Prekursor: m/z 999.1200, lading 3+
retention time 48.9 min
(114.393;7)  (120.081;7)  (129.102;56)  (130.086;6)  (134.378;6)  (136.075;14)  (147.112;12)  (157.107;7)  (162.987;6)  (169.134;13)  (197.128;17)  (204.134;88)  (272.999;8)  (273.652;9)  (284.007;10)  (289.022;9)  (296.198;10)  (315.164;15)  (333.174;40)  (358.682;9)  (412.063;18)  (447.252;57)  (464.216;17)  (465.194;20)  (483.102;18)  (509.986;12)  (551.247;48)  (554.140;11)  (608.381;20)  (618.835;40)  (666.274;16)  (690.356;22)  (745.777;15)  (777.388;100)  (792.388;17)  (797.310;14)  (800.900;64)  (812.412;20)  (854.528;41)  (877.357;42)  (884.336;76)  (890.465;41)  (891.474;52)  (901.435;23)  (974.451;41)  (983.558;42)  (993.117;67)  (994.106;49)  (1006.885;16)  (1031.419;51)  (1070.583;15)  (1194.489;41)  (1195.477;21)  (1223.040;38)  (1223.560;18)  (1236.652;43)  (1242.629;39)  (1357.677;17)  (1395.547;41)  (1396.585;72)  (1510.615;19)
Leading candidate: RPIIQFVESGDDKN[Deamidated]SNYFSMDSMEGK
Probability correct: 0.98
Error: +0.2 ppm | Matched intensity: 61% | Taxon: Homo sapiens | Order taken from the database: R1-Q5, F6-V7, G10-D11, K13-N14, S15-N16
Identified fragments:
- 120.081: immonium F
- 129.102: y1-H2O
- 130.086: y1-NH3
- 136.075: immonium Y
- 147.112: y1
- 204.134: y2
- 315.164: y3-H2O
- 333.174: y3
- 464.216: y4
- 551.247: y5
- 608.381: b5
- 666.274: y6
- 792.388: b14-NH3++
- 797.310: y7
- 800.900: b14++
- 854.528: b7
- 877.357: y15++
- 884.336: y8
- 901.435: b16++
- 974.451: b17-NH3++
- 983.558: b8
- 993.117: p-H2O+++
- 1006.885: y18++
- 1031.419: y9
- 1070.583: b9
- 1194.489: y10
- 1223.040: b21++
- 1242.629: b11
- 1357.677: b12
- 1395.547: y12
- 1396.585: b24++

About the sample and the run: Species of origin: Homo sapiens. Digestion: trypsin. Fragmentation used: HCD.